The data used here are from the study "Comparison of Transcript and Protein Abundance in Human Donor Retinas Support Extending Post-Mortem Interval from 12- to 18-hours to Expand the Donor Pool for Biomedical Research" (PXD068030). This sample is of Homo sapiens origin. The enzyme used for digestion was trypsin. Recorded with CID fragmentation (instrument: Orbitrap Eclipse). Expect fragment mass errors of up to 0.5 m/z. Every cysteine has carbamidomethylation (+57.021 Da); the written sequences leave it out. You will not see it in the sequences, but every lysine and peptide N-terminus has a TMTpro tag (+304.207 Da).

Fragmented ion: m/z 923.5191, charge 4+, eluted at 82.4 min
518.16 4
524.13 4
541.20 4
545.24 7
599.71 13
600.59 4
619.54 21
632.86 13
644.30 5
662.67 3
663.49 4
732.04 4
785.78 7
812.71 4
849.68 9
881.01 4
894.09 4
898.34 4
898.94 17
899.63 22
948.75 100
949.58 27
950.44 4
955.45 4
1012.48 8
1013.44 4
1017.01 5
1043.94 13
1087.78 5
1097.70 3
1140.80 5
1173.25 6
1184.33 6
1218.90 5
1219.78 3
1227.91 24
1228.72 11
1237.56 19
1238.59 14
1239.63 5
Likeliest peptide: KDLYVQTLQVVPAESSSPQGPLTVLQER
Est. probability: 90%
Could also be: none
Mods: only the fixed ones
Monoisotopic mass: 3690.0489 Da
Precursor error: -0.4 ppm
Share of listed intensity explained: 53%
Bond coverage: 7 of 27
Order not shown by the fragments: K1-V11, P12-S16, P18-Q19, P21-T23, L25-R28
Peak assignments: {"y4": 545.24, "y5": 644.30, "y8": 955.45, "y9": 1012.48, "y11": 1237.56, "y11(2+)": 619.54, "y17(2+)": 898.34, "b11(2+)": 948.75, "b16(2+)": 1184.33, "b9(2+) or y16(2+)": 849.68, "b17(2+) or b5": 1227.91, "y9 iso1": 1013.44, "y11 iso1": 1238.59}